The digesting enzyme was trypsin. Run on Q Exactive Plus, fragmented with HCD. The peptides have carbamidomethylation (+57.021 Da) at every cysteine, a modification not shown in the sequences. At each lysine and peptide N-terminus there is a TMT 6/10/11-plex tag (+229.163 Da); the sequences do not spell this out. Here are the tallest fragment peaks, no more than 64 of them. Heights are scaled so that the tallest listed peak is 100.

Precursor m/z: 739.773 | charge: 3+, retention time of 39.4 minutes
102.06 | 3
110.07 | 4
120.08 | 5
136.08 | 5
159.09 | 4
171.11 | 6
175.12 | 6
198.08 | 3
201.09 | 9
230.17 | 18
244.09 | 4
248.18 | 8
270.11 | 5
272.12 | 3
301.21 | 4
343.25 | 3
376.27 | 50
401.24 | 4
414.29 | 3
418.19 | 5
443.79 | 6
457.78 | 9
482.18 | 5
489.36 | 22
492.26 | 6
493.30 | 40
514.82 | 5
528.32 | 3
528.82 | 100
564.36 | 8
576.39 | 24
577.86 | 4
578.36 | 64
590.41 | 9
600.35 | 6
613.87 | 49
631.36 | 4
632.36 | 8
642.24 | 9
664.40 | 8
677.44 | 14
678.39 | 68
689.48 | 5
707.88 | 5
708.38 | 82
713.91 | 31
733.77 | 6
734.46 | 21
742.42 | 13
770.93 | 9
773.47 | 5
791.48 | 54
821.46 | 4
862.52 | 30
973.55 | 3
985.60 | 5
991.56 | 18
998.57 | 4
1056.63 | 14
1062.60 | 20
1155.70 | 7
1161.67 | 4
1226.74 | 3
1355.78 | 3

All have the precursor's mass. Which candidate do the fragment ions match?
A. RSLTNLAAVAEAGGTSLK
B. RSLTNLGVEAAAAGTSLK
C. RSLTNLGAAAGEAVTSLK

A, peptide RSLTNLAAVAEAGGTSLK. How many b and y ions match? 26 for A, 11 for B and 8 for C.

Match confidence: confident
Annotated peaks: {"376.27": "y1", "489.36": "y2", "576.39": "y3", "677.44": "y4", "734.46": "y5", "791.48": "y6", "862.52": "y7", "991.56": "y8", "1062.60": "y9", "1161.67": "y10", "401.24": "b5²⁺", "457.78": "b6²⁺", "985.60": "b7", "493.30": "b7²⁺", "1056.63": "b8", "528.82": "b8²⁺", "1155.70": "b9", "578.36": "b9²⁺", "1226.74": "b10", "613.87": "b10²⁺", "1355.78": "b11", "678.39": "b11²⁺", "713.91": "b12²⁺", "742.42": "b13²⁺", "770.93": "b14²⁺", "821.46": "b15²⁺", "773.47": "y6-H2O", "973.55": "y8-H2O", "733.77": "prec-H2O³⁺", "171.11": "AV internal", "201.09": "AE internal", "272.12": "AEA internal", "102.06": "immonium E", "230.17": "tag ion"}